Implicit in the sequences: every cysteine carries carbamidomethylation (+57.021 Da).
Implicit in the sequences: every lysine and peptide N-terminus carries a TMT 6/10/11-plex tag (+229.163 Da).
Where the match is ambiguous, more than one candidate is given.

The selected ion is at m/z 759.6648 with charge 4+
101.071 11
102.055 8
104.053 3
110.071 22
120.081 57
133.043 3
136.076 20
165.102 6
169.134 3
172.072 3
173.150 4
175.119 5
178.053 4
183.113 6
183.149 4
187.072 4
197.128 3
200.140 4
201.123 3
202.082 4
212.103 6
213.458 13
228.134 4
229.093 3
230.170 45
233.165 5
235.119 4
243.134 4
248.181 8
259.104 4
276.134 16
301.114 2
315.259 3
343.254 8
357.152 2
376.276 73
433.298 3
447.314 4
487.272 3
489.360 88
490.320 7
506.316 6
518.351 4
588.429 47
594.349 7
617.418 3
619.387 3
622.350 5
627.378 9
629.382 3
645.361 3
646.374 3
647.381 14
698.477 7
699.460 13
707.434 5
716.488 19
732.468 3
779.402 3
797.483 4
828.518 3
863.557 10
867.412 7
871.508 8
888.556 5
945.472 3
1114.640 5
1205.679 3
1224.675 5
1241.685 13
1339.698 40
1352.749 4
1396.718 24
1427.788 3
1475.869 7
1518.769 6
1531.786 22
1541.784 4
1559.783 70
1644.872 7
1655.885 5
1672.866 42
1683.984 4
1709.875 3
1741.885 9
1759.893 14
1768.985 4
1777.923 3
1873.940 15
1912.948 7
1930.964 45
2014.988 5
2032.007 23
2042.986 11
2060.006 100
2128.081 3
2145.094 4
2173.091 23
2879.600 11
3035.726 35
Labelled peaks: 376.276 is y1, 489.360 is y2, 588.429 is y3, 716.488 is y4, 863.557 is y5, 343.254 is b1, 506.316 is b2, 867.412 is b5, 1224.675 is b6, 1339.698 is b7, 1396.718 is b8, 1559.783 is b9, 1672.866 is b10, 1759.893 is b11, 1873.940 is b12, 1930.964 is b13, 2060.006 is b14, 2173.091 is b15, 698.477 is y4-H2O, 699.460 is y4-NH3, 1541.784 is b9-H2O, 1741.885 is b11-H2O, 1912.948 is b13-H2O, 2042.986 is b14-NH3, 315.259 is a1, 1531.786 is a9, 1644.872 is a10, 2032.007 is a14, 2145.094 is a15, 172.072 is int NG, 183.113 is int IS-H2O, 187.072 is int GE, 200.140 is int QV-CO, 201.123 is int IS, 202.082 is int SN, 228.134 is int QV, 243.134 is int EL, 259.104 is int SNG, 276.134 is int FQ, 301.114 is int NGE, 101.071 is immonium Q, 102.055 is immonium E, 104.053 is immonium M, 120.081 is immonium F, 136.076 is immonium Y, 230.170 is cleaved tag
Top hit: IYDMDKDGYISNGELFQVLK
Conf.: confident
Other candidates: none close
Mods: only the fixed ones
Calculated monoisotopic mass: 3034.6294 Da
Intensity explained: 75%
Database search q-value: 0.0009
Observed mass: 3034.630 Da
Order not fixed by the main ion series: D3-D5

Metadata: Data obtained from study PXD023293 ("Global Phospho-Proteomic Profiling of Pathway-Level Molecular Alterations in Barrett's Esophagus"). organism=Homo sapiens. Recorded for this sample: material: esophageal biopsy; multiplexed: Barrett's esophagus, paired adjacent normal and non-Barrett's control biopsies. Enzyme used for proteolysis: trypsin. The measurements were made on Q Exactive HF-X. Processing: isotope clusters collapsed and converted to charge 1; other peaks left as measured.